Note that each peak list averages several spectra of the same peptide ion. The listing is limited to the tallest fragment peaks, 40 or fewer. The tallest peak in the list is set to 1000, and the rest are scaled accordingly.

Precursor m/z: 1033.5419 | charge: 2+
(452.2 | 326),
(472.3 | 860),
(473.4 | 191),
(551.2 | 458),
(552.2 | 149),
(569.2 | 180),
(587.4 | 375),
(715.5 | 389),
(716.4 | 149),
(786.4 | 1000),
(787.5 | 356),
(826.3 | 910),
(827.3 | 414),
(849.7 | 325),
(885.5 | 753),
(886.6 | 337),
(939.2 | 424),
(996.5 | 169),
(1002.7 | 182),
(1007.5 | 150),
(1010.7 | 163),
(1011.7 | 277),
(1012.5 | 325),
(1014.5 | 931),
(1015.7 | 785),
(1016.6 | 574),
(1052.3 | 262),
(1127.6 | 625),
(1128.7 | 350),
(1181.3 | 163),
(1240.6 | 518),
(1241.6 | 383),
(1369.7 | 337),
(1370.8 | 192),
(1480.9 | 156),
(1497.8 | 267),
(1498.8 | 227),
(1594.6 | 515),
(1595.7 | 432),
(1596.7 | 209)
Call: Q(pyro)GAETVQELLEVAKDSIPR
Confidence in the match: 0.99
Formula: C89H148N24O32
Calculated mass: 2065.0691 Da
Explained intensity: 76%
Bond coverage: 11 of 18
From protein: Ectonucleoside triphosphate diphosphohydrolase 5 (Entpd5, Q6P6S9)
Residues: 98-116
Organism: Rattus norvegicus
Peaks accounted for: 472.3 y4, 587.4 y5, 715.5 y6, 786.4 y7, 885.5 y8, 1014.5 y9, 1127.6 y10, 1240.6 y11, 1369.7 y12, 1497.8 y13, 849.7 y15++, 569.2 b6, 826.3 b8, 1594.6 b15, 996.5 y9-H2O, 452.2 b5-H2O, 551.2 b6-H2O, 473.4 y4 iso1, 716.4 y6 iso1, 787.5 y7 iso1, 827.3 b8 iso1, 886.6 y8 iso1, 1128.7 y10 iso1, 1241.6 y11 iso1, 1370.8 y12 iso1, 1498.8 y13 iso1, 1595.7 b15 iso1

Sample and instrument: Taxon: Rattus norvegicus. The technique used to fragment the peptides was CID. Fragments were measured at unit resolution, so match them within 0.5 m/z.